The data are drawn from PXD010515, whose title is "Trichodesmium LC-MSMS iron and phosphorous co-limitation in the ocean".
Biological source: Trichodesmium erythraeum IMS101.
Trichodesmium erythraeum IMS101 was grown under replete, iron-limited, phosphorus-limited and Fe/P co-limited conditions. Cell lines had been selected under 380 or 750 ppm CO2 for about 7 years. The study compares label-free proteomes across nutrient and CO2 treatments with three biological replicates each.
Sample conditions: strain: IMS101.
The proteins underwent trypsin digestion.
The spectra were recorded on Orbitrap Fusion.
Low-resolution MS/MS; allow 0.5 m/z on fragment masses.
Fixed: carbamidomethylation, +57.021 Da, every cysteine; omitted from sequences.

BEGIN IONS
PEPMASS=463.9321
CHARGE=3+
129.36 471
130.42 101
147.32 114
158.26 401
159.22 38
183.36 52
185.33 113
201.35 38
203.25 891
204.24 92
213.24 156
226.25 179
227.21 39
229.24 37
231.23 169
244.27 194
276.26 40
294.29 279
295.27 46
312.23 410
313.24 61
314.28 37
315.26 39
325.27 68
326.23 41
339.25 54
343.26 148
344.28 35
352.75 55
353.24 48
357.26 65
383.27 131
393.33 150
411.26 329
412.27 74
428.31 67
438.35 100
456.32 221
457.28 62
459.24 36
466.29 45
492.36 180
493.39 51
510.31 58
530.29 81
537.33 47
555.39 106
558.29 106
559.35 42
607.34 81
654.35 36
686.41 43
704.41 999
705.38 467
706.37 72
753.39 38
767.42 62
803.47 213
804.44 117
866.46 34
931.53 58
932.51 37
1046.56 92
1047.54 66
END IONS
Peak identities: 147.32 y1, 203.25 a2, 213.24 b2-H2O, 231.23 b2, 276.26 y2-H2O, 294.29 y2, 352.75 y6²⁺, 383.27 b7-H2O²⁺, 393.33 y3, 459.24 b4, 466.29 y8²⁺, 492.36 y4, 493.39 y4 M+1, 607.34 y5, 704.41 y6, 705.38 y6 M+1, 803.47 y7, 804.44 y7 M+1, 931.53 y8, 932.51 y8 M+1, 1046.56 y9, 1047.54 y9 M+1
Match: MVIDKVPDVVFK
Confidence: high
Theoretical neutral mass: 1388.7738 Da
Cleavages seen: 10 of 11
Measured neutral mass: 1388.774 Da